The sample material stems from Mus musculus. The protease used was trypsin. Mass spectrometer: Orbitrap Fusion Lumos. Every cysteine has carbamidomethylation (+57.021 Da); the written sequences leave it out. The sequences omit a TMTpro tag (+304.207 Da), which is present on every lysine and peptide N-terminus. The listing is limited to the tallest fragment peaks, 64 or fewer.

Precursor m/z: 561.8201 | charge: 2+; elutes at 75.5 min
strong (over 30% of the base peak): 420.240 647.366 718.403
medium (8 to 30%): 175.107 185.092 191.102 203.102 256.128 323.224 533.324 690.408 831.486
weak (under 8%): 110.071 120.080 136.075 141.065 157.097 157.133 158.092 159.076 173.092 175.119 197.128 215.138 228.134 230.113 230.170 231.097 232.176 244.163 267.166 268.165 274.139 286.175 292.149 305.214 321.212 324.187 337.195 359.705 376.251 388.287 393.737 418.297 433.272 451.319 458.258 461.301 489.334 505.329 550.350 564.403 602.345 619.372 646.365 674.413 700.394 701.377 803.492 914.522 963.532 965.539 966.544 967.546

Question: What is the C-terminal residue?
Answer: A, alanine.

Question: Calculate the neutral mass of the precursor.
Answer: Subtract 1.00728 from the m/z and multiply the result by 2: 1121.626 Da.

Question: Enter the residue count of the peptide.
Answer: It has 8 residues.

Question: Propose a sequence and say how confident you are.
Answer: DLNAITTA
Estimated confidence: very strong, 99%

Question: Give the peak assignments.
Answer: [(191.102, "y_2+"), (292.149, "y_3+"), (420.240, "b_1+"), (533.324, "b_2+"), (647.366, "b_3+"), (718.403, "b_4+"), (831.486, "b_5+"), (173.092, "y_2-H2O+"), (274.139, "y_3-H2O+"), (458.258, "y_5-H2O+"), (700.394, "b_4-H2O+"), (701.377, "b_4-NH3+"), (914.522, "b_6-H2O+"), (505.329, "a_2+"), (619.372, "a_3+"), (690.408, "a_4+"), (803.492, "a_5+"), (175.107, "internal TT-CO"), (185.092, "internal TT-H2O"), (197.128, "internal IT-H2O"), (203.102, "internal TT"), (215.138, "internal IT"), (228.134, "internal LN"), (268.165, "internal AIT-H2O"), (286.175, "internal AIT"), (305.214, "whole tag")]

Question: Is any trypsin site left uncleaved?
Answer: No.